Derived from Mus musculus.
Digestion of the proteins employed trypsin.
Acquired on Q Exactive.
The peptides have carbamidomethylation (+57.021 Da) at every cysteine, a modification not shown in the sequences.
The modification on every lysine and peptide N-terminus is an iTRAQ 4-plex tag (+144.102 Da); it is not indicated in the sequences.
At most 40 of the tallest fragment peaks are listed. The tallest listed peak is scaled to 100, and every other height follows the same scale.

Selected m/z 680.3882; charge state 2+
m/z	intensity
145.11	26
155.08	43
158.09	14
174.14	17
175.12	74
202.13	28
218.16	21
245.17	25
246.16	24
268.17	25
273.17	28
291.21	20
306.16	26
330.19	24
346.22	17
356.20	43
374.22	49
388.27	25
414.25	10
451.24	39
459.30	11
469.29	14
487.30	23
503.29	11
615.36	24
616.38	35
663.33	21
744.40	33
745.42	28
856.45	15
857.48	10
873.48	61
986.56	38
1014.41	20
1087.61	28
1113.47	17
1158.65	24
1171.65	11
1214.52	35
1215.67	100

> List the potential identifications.
GATIQELNTIR [near certain]

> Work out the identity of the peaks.
- intact tag, 145.11
- y1-NH3+, 158.09
- a1+, 174.14
- y1+, 175.12
- b1+, 202.13
- a2+, 245.17
- b2+, 273.17
- a3+, 346.22
- b3-H2O+, 356.20
- b3+, 374.22
- a4+, 459.30
- b4-H2O+, 469.29
- b4+, 487.30
- y4+, 503.29
- b5+, 615.36
- y5+, 616.38
- b6+, 744.40
- y6+, 745.42
- y7-NH3+, 856.45
- b7+, 857.48
- y7+, 873.48
- y8+, 986.56
- y9+, 1087.61
- y10+, 1158.65

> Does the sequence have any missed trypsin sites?
None present.

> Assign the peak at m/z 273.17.
At m/z 273.17 the ion is b2+, which denotes the first 2 residues (GA), charge 1+.

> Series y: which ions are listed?
y1, y4, y5, y6, y7, y8, y9 and y10.